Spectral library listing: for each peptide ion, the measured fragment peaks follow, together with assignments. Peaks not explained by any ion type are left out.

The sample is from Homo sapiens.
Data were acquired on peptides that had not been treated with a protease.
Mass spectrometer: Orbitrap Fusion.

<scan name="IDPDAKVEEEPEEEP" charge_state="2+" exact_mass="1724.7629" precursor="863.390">
<mz>102.055 116.070 201.124 227.103 229.118 259.092 284.124 356.146 388.136 412.221 485.188 512.235 600.251 640.330 691.803 739.398 868.438 1108.516 1126.522 1382.591</mz>
<intensity>0.09 0.75 0.18 0.93 0.13 0.31 0.08 0.63 0.08 0.14 1.00 0.12 0.14 0.23 0.09 0.12 0.15 0.13 0.74 0.31</intensity>
<ann>"imm. E" "y1" "a2" "y2-H2O" "b2" "internal-EE" "internal-PDA" "y3-H2O" "internal-EEE" "internal-PDAK" "y4-H2O" "b5" "y5" "b6" "y12-H2O++" "b7" "b8" "b10-H2O" "b10" "y12-H2O"</ann>
</scan>
Est. probability: 0.99

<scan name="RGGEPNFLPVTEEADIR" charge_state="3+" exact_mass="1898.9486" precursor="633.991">
<mz>120.081 169.133 175.119 197.128 288.203 306.149 379.683 400.194 474.268 515.262 583.292 603.310 611.290 730.362 732.355 758.357 833.399 843.450 871.443 932.469 1029.520</mz>
<intensity>0.16 0.06 0.01 0.02 0.15 0.01 0.05 0.05 0.01 0.02 0.01 0.04 0.42 0.19 0.05 0.49 0.29 0.15 0.31 0.03 1.00</intensity>
<ann>"imm. F" "internal-PV-CO" "y1" "internal-PV" "y2" "b6++" "b7++" "b4" "y4" "y9++" "a6" "y5" "b6" "a7" "y6" "b7" "y7" "a8" "b8" "y8" "y9"</ann>
</scan>
Est. probability: 0.99

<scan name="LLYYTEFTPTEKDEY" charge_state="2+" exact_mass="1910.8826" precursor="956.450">
<mz>136.076 199.181 227.176 277.153 299.138 310.140 327.133 328.151 390.239 394.161 456.244 554.246 683.290 700.315 784.338 863.375 881.387 982.428 1129.508 1341.595 1359.591</mz>
<intensity>0.32 0.37 0.42 0.04 0.17 0.06 0.11 0.06 0.14 0.05 0.15 0.15 0.11 0.17 0.05 0.07 1.00 0.35 0.07 0.05 0.15</intensity>
<ann>"imm. Y" "a2" "b2" "internal-LY" "internal-YY-CO" "internal-PTE-H2O" "internal-YY" "internal-PTE" "b3" "internal-YTE" "internal-PTEK" "y4" "y5" "internal-PTEKDE" "y6" "y7-H2O" "y7" "y8" "y9" "y11-H2O" "y11"</ann>
</scan>
Est. probability: 0.99

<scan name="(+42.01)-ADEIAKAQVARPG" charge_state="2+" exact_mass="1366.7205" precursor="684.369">
<mz>173.092 229.081 245.077 358.124 400.230 413.748 443.212 449.266 471.207 499.300 542.245 627.358 698.394 741.377 826.488 897.529 1010.614 1121.636 1139.654 1195.646 1367.726</mz>
<intensity>0.02 0.04 0.06 0.20 0.02 0.01 0.01 0.03 0.12 0.03 0.02 0.10 0.28 0.02 0.18 0.48 0.09 0.03 0.12 0.13 1.00</intensity>
<ann>"y2" "b2" "internal-DE" "b3" "y4" "y8++" "a4" "y9++" "b4" "y5" "b5" "y6" "y7" "b7" "y8" "y9" "y10" "y11-H2O" "y11" "b11" "precursor"</ann>
</scan>
Est. probability: 0.99

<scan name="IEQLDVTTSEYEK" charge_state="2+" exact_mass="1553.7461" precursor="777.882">
<mz>101.070 215.139 243.134 258.109 258.144 353.184 371.192 439.217 486.221 599.304 756.341 857.388 956.459 1071.484 1184.562 1294.615 1295.602 1312.621</mz>
<intensity>0.13 0.18 0.19 0.06 0.03 0.04 0.38 0.11 0.05 0.08 0.22 0.75 0.40 1.00 0.45 0.36 0.10 0.32</intensity>
<ann>"imm. Q" "a2" "b2" "internal-EQ" "y2-H2O" "b3-H2O" "b3" "y3" "internal-EQLD" "b5" "y6" "y7" "y8" "y9" "y10" "y11-H2O" "y11-NH3" "y11"</ann>
</scan>
Est. probability: 0.99